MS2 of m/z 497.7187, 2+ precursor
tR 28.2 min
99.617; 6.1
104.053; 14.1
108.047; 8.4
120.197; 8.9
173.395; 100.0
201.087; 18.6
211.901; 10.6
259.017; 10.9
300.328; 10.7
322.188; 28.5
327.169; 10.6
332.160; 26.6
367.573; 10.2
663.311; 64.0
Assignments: {"663.311": "y5", "322.188": "y2", "332.160": "y5(2+)", "201.087": "b2", "104.053": "imm M"}
Proposed sequence: EAMPEDFR
Confidence: 70%

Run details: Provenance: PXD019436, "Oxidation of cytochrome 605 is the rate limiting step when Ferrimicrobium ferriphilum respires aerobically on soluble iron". The sample under study is from Ferrimicrobium acidiphilum DSM 19497. The sample: run type: fraction series; strain: DSM 19497; material: cells; fraction: basic reverse phase fraction 02. The proteins were cleaved with trypsin. MS/MS on Orbitrap Fusion, fragmentation by HCD.